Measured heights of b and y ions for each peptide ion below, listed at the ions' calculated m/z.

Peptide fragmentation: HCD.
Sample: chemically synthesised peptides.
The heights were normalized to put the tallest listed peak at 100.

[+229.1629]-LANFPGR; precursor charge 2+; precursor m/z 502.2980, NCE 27
175.1190 48 y1
329.1932 21 y3
343.2543 40 b1
414.2914 17 b2
476.2616 9 y4
528.3343 38 b3
590.3045 16 y5
661.3416 50 y6
675.4027 100 b4
829.4769 34 b6

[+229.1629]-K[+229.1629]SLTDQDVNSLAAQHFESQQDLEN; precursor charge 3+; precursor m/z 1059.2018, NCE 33
133.0608 11 y1
262.1034 9 y2
294.2177 2 b1 2+
337.7337 3 b2 2+
375.1874 3 y3
394.2757 7 b3 2+
444.7996 6 b4 2+
490.2144 1 y4
502.3130 76 b5 2+
566.3423 10 b6 2+
587.4281 8 b1
618.2729 3 y5
623.8558 100 b7 2+
673.3900 29 b8 2+
730.4115 38 b9 2+
746.3315 1 y6
773.9275 39 b10 2+
787.5442 3 b3
830.4695 19 b11 2+
865.9881 28 b12 2+
888.5919 2 b4
901.5067 15 b13 2+
965.5359 14 b14 2+
1003.6188 12 b5
1034.0654 6 b15 2+
1107.5996 3 b16 2+
1131.6774 2 b6
1172.1208 6 b17 2+
1215.6368 2 b18 2+
1279.6661 3 b19 2+
1345.7727 3 b8
1401.2090 3 b21 2+
1445.6292 1 y12
1459.8157 2 b9
1516.6663 1 y13

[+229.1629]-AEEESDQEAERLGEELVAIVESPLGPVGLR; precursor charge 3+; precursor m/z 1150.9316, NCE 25
175.1190 13 y1
345.2245 7 y3
430.2499 6 b2
541.3456 12 y5
598.3671 9 y6
688.3351 11 b4
752.3417 6 b11 2+
808.5040 67 y8
890.3940 44 b6
895.5359 67 y9
901.9157 21 b14 2+
966.4370 26 b15 2+
1022.9791 27 b16 2+
1024.5786 39 y10
1052.6099 21 y20 2+
1072.5133 57 b17 2+
1108.0319 63 b18 2+
1123.6470 49 y11
1147.4952 5 b8
1164.5739 83 b19 2+
1214.1080 63 b20 2+
1278.6294 100 b21 2+
1281.2003 67 y24 2+
1307.7682 31 y13
1322.1454 86 b22 2+
1382.2297 15 y26 2+
1427.2137 13 b24 2+
1519.9207 9 y15
1553.7852 10 b27 2+
1575.7937 7 y29 2+
1638.8379 9 b29 2+

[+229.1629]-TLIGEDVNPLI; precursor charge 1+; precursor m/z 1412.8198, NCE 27
342.2387 3 y3
444.3019 9 b2
456.2816 5 y4
557.3860 25 b3
614.4075 7 b4
743.4501 13 b5
858.4770 49 b6
957.5454 47 b7
1071.5884 100 b8
1168.6411 10 b9
1281.7252 27 b10

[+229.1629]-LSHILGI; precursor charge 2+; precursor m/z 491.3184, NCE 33
132.1019 5 y1
189.1234 7 y2
302.2074 7 y3
340.7183 37 b4 2+
343.2543 3 b1
397.2603 9 b5 2+
425.7710 10 b6 2+
430.2863 7 b2
567.3452 100 b3
680.4293 19 b4
793.5134 1 b5
850.5348 1 b6

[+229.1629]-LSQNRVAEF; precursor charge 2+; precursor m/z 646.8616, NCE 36
166.0863 20 y1
295.1288 4 y2
343.2543 56 b1
366.1660 2 y3
414.7481 76 b5 2+
430.2863 41 b2
464.2823 13 b6 2+
499.8009 24 b7 2+
558.3448 65 b3
564.3221 90 b8 2+
621.3355 13 y5
672.3878 31 b4
735.3784 14 y6
828.4889 4 b5
863.4370 16 y7
950.4690 100 y8
998.5944 2 b7
1127.6371 2 b8

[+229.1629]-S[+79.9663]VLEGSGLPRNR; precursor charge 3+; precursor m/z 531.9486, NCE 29
175.1190 28 y1
271.6615 12 y4 2+
289.1619 3 y2
328.2036 4 y5 2+
356.7143 5 y6 2+
397.1686 18 b1
400.2303 6 y7 2+
428.7410 100 y8 2+
496.2370 5 b2
542.3157 22 y4
549.8044 26 y10 2+
599.3386 40 y11 2+
609.3210 20 b3
653.3419 4 b10 2+
710.3633 13 b11 2+
738.3636 19 b4
795.3851 4 b5
939.4386 9 b7

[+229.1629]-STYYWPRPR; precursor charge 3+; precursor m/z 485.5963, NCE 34
175.1190 17 y1
263.1664 23 y4 2+
272.1717 24 y2
317.2022 5 b1
356.2061 13 y5 2+
418.2499 32 b2
428.2728 1 y3
437.7378 5 y6 2+
519.2694 6 y7 2+
525.3256 55 y4
569.7933 12 y8 2+
581.3132 100 b3
592.3085 6 b7 2+
640.8349 10 b8 2+
711.4049 10 y5
744.3766 90 b4
874.4683 5 y6
930.4559 9 b5

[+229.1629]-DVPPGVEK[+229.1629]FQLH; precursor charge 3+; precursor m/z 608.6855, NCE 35
156.0768 100 y1
269.1608 21 y2
345.1971 28 b1
397.2194 2 y3
444.2656 54 b2
451.2765 2 y5 2+
515.7978 3 y6 2+
541.3184 6 b3
544.2878 3 y4
565.3320 2 y7 2+
638.3711 2 b4
640.8843 32 b8 2+
642.3691 2 y9 2+
690.8955 9 y10 2+
695.3926 22 b5
714.4186 23 b9 2+
778.4479 49 b10 2+
794.4610 5 b6
834.9899 24 b11 2+
901.5457 1 y5
923.5035 3 b7
1030.5883 2 y6
1129.6567 1 y7
1186.6782 1 y8
1283.7310 2 y9

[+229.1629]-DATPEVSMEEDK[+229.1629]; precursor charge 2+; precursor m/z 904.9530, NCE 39
345.1971 76 b1
376.2757 100 y1
416.2343 72 b2
491.3027 21 y2
517.2819 76 b3
614.3347 1 b4
620.3453 16 y3
646.8157 1 y9 2+
743.3773 26 b5
749.3879 12 y4
842.4457 12 b6
880.4283 8 y5
929.4777 7 b7
967.4604 19 y6
1060.5182 2 b8
1066.5288 8 y7
1189.5608 4 b9
1195.5714 3 y8
1292.6241 27 y9
1318.6034 2 b10
1393.6719 3 y10
1433.6304 5 b11
1464.7090 4 y11

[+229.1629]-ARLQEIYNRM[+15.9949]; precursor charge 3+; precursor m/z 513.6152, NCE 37
166.0532 16 y1
229.1579 21 b2 2+
285.6999 5 b3 2+
300.1339 1 y4 2+
301.2073 9 b1
322.1544 1 y2
349.7292 10 b4 2+
414.2505 78 b5 2+
436.1973 7 y3
457.3084 18 b2
470.7925 74 b6 2+
552.3242 70 b7 2+
570.3925 23 b3
599.2606 22 y4
609.3456 100 b8 2+
687.3962 4 b9 2+
698.4510 2 b4
712.3447 7 y5
827.4937 11 b5
841.3873 5 y6
940.5778 8 b6
1103.6411 5 b7
1217.6840 3 b8

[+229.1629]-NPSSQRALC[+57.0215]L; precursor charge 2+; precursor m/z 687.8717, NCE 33
292.1326 27 y2
344.2131 100 b1
405.2166 3 y3
441.2659 3 b2
450.2485 21 b6 2+
485.7670 8 b7 2+
516.2687 2 y9 2+
542.3090 12 b8 2+
615.3300 8 b4
622.3244 21 b9 2+
743.3885 7 b5
760.4134 4 y6
847.4454 5 y7
934.4775 5 y8
1031.5303 73 y9

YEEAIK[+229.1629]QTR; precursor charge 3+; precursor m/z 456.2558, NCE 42
175.1190 56 y1
276.1666 14 y2
293.1132 28 b2
381.2452 31 y4 2+
404.2252 13 y3
437.7872 31 y5 2+
473.3058 72 y6 2+
537.8271 100 y7 2+
602.3484 58 y8 2+
761.4831 4 y4

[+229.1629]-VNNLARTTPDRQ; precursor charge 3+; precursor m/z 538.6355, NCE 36
147.0764 10 y1
258.1323 3 y4 2+
303.1775 41 y2
329.2386 10 b1
418.2045 2 y3
437.2305 2 y7 2+
443.2816 20 b2
449.2770 16 b6 2+
472.7491 2 y8 2+
499.8009 4 b7 2+
515.2573 28 y4
550.3247 29 b8 2+
557.3245 79 b3
586.3126 3 y10 2+
598.8511 2 b9 2+
616.3049 13 y5
643.3340 14 y11 2+
656.3646 100 b10 2+
670.4086 21 b4
717.3526 28 y6
741.4457 11 b5